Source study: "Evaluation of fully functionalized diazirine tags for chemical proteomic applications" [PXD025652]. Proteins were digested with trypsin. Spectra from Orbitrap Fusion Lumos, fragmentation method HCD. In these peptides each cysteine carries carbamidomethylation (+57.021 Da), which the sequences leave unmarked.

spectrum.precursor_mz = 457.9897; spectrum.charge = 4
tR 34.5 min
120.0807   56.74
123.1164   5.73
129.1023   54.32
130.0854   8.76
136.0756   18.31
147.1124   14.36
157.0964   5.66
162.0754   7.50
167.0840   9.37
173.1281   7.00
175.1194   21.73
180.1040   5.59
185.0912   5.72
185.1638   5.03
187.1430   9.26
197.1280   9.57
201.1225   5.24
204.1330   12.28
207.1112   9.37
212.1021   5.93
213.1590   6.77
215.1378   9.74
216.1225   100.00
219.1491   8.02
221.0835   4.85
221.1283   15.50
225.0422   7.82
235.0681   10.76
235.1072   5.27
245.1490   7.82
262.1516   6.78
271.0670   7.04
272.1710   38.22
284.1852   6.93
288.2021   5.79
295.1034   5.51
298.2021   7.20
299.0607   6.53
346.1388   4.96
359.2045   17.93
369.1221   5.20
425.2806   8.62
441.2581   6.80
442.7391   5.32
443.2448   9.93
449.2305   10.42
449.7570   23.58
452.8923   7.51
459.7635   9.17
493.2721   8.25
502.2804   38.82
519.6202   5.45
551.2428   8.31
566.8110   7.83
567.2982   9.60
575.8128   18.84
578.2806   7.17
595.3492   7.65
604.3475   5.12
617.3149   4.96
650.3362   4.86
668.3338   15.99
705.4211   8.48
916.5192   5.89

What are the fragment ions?
F immonium 120.0807 | y1-H2O 129.1023 | y1-NH3 130.0854 | y1 147.1124 | a2 187.1430 | b2-H2O 197.1280 | y2 204.1330 | b2 215.1378 | y9-H2O^2 449.7570 | y10-H2O^2 493.2721 | y10^2 502.2804 | y11-H2O^2 566.8110 | y11-NH3^2 567.2982 | y11^2 575.8128 | b5 578.2806 | y7 705.4211 | y9 916.5192

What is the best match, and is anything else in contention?
#1 LTFDTTFSPNTGKKSGK, probability 0.99